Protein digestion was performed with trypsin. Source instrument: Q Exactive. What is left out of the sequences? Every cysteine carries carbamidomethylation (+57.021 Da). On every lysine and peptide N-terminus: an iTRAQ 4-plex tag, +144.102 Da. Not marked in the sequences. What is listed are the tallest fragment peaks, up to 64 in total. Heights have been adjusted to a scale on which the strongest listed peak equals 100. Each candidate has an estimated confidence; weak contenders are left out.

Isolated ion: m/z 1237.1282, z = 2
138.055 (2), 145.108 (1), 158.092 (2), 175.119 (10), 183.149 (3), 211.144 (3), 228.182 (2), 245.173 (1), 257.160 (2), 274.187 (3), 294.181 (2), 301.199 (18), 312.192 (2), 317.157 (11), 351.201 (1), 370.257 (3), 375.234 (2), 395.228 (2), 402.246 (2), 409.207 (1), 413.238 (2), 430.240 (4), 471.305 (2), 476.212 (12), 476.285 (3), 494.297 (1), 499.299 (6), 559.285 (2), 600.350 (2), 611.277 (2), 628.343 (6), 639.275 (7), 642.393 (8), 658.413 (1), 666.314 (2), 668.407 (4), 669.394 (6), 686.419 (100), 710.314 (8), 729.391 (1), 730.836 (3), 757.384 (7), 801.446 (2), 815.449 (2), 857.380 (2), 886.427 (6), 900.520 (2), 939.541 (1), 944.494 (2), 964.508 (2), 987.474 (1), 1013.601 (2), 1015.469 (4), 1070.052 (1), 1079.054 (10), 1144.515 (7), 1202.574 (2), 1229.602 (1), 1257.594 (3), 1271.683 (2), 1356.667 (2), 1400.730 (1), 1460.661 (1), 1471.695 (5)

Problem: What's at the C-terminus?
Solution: Arginine, symbol R.

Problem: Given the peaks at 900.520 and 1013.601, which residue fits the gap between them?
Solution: The interval measures 113.081 and matches leucine or isoleucine (L/I), residue mass 113.084.

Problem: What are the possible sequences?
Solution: GDPKEEEEEELVDPLTTVR
Confidence in the match: near certain, 99%
Close rivals: nothing close

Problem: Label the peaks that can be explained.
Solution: 175.119 -> y1, 274.187 -> y2, 375.234 -> y3, 476.285 -> y4, 801.446 -> y7, 900.520 -> y8, 1013.601 -> y9, 1271.683 -> y11, 1400.730 -> y12, 1079.054 -> y17 2+, 317.157 -> b2, 815.449 -> b5, 944.494 -> b6, 1202.574 -> b8, 666.314 -> b9 2+, 1460.661 -> b10, 730.836 -> b10 2+, 158.092 -> y1-NH3, 257.160 -> y2-NH3, 1070.052 -> y17-H2O 2+, 183.149 -> internal-PL-CO, 211.144 -> internal-PL, 294.181 -> internal-PLT-H2O, 312.192 -> internal-PLT, 370.257 -> internal-PK, 402.246 -> internal-KE, 413.238 -> internal-PLTT, 499.299 -> internal-PKE, 628.343 -> internal-PKEE, 757.384 -> internal-PKEEE, 886.427 -> internal-PKEEEE, 145.108 -> whole tag

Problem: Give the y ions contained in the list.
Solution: y1, y2, y3, y4, y7, y8, y9, y11, y12 and y17.

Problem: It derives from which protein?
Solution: Cytochrome b-c1 complex subunit 6, mitochondrial (Uqcrh, P99028), residues 14 to 32.

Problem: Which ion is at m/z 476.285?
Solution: Peak at m/z 476.285, assigned y4: the last 4 residues (TTVR), charge 1+.

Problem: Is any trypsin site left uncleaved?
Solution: The missed-cleavage count is 1, with no cut after K4.